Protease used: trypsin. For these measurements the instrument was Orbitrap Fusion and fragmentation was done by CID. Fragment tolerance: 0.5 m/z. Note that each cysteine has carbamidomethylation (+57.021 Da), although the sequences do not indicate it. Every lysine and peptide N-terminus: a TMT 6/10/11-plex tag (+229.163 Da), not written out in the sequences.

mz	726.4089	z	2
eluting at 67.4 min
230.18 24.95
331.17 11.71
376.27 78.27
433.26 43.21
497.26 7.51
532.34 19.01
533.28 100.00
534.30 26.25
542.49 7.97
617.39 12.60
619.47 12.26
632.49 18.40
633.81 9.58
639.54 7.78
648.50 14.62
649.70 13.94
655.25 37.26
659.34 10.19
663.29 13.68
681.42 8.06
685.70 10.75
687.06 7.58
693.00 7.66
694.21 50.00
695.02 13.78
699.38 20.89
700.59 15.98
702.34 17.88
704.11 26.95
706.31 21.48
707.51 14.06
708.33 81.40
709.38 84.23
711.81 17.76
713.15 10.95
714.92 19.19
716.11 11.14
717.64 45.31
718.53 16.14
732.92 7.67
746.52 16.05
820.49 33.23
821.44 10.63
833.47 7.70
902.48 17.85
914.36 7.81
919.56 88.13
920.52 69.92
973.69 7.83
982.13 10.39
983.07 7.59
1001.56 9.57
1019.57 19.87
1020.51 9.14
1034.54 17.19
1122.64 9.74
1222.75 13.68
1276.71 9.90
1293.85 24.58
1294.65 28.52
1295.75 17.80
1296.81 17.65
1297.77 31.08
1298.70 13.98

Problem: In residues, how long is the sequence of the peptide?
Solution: Peptide length = 10 residues.

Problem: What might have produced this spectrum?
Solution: TSDVNSSVGK (confidence 0.99)

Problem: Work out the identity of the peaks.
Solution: 376.27 is y(1); 433.26 is y(2); 532.34 is y(3); 619.47 is y(4); 706.31 is y(5); 820.49 is y(6); 919.56 is y(7); 1034.54 is y(8); 331.17 is b(1); 533.28 is b(3); 632.49 is b(4); 746.52 is b(5); 833.47 is b(6); 1019.57 is b(8); 1001.56 is b(8)-H2O; 902.48 is b(7)-H2O or y(7)-NH3; 717.64 is p-H2O²⁺; 534.30 is b(3) iso1; 821.44 is y(6) iso1; 1020.51 is b(8) iso1

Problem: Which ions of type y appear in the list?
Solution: y1, y2, y3, y4, y5, y6, y7 and y8.

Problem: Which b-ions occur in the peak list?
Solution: b1, b3, b4, b5, b6 and b8.

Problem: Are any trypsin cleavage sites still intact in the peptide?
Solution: None present.

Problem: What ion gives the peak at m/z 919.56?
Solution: Peak at m/z 919.56, assigned y(7): the last 7 residues (VNSSVGK), charge 1+.